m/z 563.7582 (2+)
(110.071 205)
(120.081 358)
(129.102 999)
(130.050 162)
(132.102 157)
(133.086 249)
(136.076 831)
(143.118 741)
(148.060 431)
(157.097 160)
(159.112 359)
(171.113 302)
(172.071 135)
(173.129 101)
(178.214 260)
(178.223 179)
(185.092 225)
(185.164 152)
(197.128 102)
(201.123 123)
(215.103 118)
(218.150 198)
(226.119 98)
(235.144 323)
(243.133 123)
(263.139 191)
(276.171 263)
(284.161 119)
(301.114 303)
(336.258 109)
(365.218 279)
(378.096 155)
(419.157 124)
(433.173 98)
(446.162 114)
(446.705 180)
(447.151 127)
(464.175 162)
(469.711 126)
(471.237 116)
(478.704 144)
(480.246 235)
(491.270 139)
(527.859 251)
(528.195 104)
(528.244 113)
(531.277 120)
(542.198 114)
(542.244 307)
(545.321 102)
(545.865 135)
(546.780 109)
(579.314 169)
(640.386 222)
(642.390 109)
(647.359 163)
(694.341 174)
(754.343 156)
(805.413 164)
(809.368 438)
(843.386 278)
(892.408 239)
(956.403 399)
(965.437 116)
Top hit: GLM[Oxidation]DDVDFKA (99%)
Calculated monoisotopic mass: 1125.5012 Da; Precursor mass error: +0.6 ppm; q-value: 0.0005; Source protein: Hypoxia up-regulated protein 1 (HYOU1, Q9Y4L1); Organism: Homo sapiens; Observed mass: 1125.502 Da; Order not shown by the fragments: G1-L2, K9-A10
Interpreted peaks: 120.081 = immonium F; 143.118 = a2; 171.113 = b2; 201.123 = y2-NH3; 218.150 = y2; 365.218 = y3; 378.096 = internal M[Oxidation]DD; 433.173 = b4; 446.705 = y8-CH4SO^2; 478.704 = y8^2; 480.246 = y4; 579.314 = y5; 694.341 = y6; 809.368 = y7; 892.408 = y8-CH4SO; 956.403 = y8

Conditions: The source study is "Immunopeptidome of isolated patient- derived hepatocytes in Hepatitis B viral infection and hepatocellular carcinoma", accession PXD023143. The sample was prepared from Homo sapiens. The sample: extract: HLA-I bound peptides (immunoprecipitation). The peptides under study were measured in the absence of a protease digestion step. Run on Orbitrap Fusion Lumos, fragmented with HCD.